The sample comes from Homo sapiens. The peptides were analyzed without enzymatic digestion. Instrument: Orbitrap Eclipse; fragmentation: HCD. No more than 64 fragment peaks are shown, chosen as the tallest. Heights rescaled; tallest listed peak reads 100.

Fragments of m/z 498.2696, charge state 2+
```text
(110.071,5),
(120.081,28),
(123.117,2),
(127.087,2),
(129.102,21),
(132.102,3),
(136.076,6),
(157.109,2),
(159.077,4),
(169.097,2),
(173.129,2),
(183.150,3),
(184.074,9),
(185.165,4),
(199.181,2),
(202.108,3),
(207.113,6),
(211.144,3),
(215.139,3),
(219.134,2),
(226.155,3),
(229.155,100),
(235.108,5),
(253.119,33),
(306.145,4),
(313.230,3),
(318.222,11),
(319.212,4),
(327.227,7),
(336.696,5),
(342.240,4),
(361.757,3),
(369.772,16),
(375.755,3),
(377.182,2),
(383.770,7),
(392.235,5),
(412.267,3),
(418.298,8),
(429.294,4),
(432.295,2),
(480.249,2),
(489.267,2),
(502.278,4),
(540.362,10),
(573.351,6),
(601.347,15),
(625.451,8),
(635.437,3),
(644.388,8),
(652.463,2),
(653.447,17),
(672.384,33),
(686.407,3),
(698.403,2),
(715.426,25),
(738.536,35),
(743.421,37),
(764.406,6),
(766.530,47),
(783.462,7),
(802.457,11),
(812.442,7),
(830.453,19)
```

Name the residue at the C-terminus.
It is phenylalanine (F).

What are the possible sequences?
RPFTVAASF (secure, 99%)

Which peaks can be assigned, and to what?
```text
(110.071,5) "?",
(120.081,28) "Imm-F",
(123.117,2) "?",
(127.087,2) "?",
(129.102,21) "?",
(132.102,3) "?",
(136.076,6) "?",
(157.109,2) "?",
(159.077,4) "?",
(169.097,2) "?",
(173.129,2) "?",
(183.150,3) "?",
(184.074,9) "?",
(185.165,4) "?",
(199.181,2) "?",
(202.108,3) "?",
(207.113,6) "?",
(211.144,3) "?",
(215.139,3) "?",
(219.134,2) "?",
(226.155,3) "?",
(229.155,100) "?",
(235.108,5) "y2-H2O",
(253.119,33) "y2",
(306.145,4) "y3-H2O",
(313.230,3) "?",
(318.222,11) "?",
(319.212,4) "?",
(327.227,7) "?",
(336.696,5) "b6++",
(342.240,4) "?",
(361.757,3) "?",
(369.772,16) "?",
(375.755,3) "?",
(377.182,2) "y4-H2O",
(383.770,7) "?",
(392.235,5) "?",
(412.267,3) "?",
(418.298,8) "?",
(429.294,4) "?",
(432.295,2) "?",
(480.249,2) "?",
(489.267,2) "precursor-H2O++",
(502.278,4) "b4",
(540.362,10) "?",
(573.351,6) "a5",
(601.347,15) "b5",
(625.451,8) "?",
(635.437,3) "?",
(644.388,8) "a6",
(652.463,2) "?",
(653.447,17) "?",
(672.384,33) "b6",
(686.407,3) "?",
(698.403,2) "?",
(715.426,25) "a7",
(738.536,35) "?",
(743.421,37) "b7",
(764.406,6) "?",
(766.530,47) "?",
(783.462,7) "?",
(802.457,11) "a8",
(812.442,7) "b8-H2O",
(830.453,19) "b8"
```

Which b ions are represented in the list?
b4, b5, b6, b7 and b8.

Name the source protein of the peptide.
LIM domain and actin-binding protein 1 (LIMA1, Q9UHB6), residues 589 to 597.

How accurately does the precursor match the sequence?
The calculated m/z is 498.2691, so the error is +1.0 ppm.

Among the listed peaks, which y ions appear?
y2.